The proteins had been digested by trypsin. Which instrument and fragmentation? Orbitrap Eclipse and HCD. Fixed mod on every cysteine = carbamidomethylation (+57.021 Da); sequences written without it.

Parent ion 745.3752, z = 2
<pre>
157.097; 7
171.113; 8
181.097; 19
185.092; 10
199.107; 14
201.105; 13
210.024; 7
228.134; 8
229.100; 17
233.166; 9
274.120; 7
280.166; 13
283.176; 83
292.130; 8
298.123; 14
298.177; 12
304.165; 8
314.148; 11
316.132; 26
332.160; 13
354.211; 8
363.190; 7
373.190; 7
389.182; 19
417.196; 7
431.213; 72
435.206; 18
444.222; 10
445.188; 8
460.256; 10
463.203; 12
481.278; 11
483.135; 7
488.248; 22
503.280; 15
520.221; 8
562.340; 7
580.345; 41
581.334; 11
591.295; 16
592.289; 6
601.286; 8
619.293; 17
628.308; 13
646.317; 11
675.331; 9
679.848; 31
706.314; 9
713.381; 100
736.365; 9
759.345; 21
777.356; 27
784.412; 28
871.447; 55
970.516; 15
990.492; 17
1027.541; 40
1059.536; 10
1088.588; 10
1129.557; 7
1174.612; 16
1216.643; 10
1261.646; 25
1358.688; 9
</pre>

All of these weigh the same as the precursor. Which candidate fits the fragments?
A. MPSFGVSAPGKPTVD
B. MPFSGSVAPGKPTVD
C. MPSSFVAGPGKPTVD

The answer is A.

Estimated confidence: 90%
Ions assigned: 713.381 = y7, 283.176 = int. PGK, 431.213 = y4, 871.447 = y9, 580.345 = int. PGKPTV, 1027.541 = y11, 679.848 = y14^2, 784.412 = y8, 777.356 = b8, 316.132 = b3, 1261.646 = y13, 488.248 = int. PSFGV, 759.345 = b8-H2O, 389.182 = int. PSFG, 181.097 = int. PT-H2O, 435.206 = a4, 619.293 = b6, 229.100 = b2, 1174.612 = y12, 591.295 = a6, 970.516 = y10, 298.123 = b3-H2O, 199.107 = int. PT, 332.160 = int. PSF, 280.166 = int. PTV-H2O, 201.105 = a2, 463.203 = b4, 298.177 = int. PTV, 481.278 = int. PGKPT, 314.148 = int. PSF-H2O, 1059.536 = b11, 185.092 = int. PS, 1358.688 = y14, 706.314 = b7, 736.365 = parent-H2O^2, 445.188 = b4-H2O, 171.113 = int. PT-CO, 354.211 = int. APGK, 292.130 = int. SFG, 520.221 = b5, 601.286 = b6-H2O, 304.165 = int. FGV, 157.097 = int. GV, 274.120 = int. SFG-H2O